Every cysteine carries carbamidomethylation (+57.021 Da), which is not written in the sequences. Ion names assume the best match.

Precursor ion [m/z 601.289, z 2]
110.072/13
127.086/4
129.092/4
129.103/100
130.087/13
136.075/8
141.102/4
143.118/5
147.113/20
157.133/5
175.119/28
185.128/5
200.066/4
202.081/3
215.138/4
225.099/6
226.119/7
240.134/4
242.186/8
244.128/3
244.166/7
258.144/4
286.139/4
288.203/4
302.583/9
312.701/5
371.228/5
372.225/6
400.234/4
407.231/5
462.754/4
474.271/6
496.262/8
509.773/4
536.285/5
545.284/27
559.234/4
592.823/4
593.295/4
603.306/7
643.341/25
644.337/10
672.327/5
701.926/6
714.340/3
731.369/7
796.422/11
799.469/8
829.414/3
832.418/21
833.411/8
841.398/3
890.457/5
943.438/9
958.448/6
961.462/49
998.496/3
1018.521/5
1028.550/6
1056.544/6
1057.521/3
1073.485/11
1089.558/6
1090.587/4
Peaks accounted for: 175.119 (y1 +R); 288.203 (y2 +I); 643.341 (y5 +PEE); 829.414 (y7 +AD); 958.448 (y8 +E); 1073.485 (y9 +D); 244.128 (b2 +KD); 559.234 (b5 +EAD); 226.119 (b2-H2O)
Candidate sequences:
1) KDEADPEEIR - 0.99
Molecular formula: C49H80N14O21; Cleavages seen: 6 of 9; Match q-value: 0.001; From protein: Heat shock 70 kDa protein cognate 5 (GEV33_010025, A0A8J6LB55); Position in protein: 631-640

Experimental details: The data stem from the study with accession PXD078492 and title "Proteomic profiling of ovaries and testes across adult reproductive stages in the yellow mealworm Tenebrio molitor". Sample from Tenebrio molitor. Experimental condition: material: ovary; time: 1 days post-eclosion. Protein cleavage by trypsin. For these measurements the instrument was Q Exactive HF and fragmentation was done by HCD.